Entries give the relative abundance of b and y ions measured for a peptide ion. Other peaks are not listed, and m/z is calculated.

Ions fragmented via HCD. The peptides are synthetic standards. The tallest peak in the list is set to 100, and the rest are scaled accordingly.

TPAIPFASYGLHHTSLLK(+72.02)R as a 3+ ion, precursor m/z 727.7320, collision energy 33
175.119[12] (y1);199.108[18] (b2);270.145[75] (b3);375.235[2] (y2);383.229[12] (b4);463.775[2] (y7^2);488.319[2] (y3);532.304[4] (y8^2)
588.846[2] (y9^2);601.403[2] (y4);617.357[3] (y10^2);688.435[7] (y5);698.888[4] (y11^2);742.404[5] (y12^2);777.923[13] (y13^2);789.483[15] (y6)
847.438[2] (b16^2);851.457[8] (y14^2);899.984[100] (y15^2);926.542[17] (y7);956.526[4] (y16^2);992.044[6] (y17^2);1063.601[17] (y8);1176.685[3] (y9)
1233.706[8] (y10);1396.770[3] (y11);1483.802[4] (y12);1554.839[3] (y13)

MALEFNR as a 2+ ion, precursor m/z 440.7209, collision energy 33
175.119[57] (y1);203.085[41] (b2);289.162[6] (y2);316.169[5] (b3);436.230[51] (y3);565.273[66] (y4);678.357[100] (y5);749.394[83] (y6)

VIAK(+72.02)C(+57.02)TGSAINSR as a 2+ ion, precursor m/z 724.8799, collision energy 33
175.119[12] (y1);213.160[65] (b2);262.151[6] (y2);284.197[13] (b3);376.194[25] (y3);484.313[9] (b4);489.278[18] (y4);560.315[13] (y5)
647.347[17] (y6);704.369[64] (y7);805.416[100] (y8)

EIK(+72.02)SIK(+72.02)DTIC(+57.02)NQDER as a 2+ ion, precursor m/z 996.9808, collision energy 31
175.119[100] (y1);243.134[15] (b2);304.162[17] (y2);419.188[26] (y3);443.250[36] (b3);530.282[22] (b4);547.247[33] (y4);643.366[3] (b5)
661.290[17] (y5);666.839[2] (b10^2);723.861[6] (b11^2);732.343[13] (y11^2);843.482[7] (b6);1350.595[2] (y10)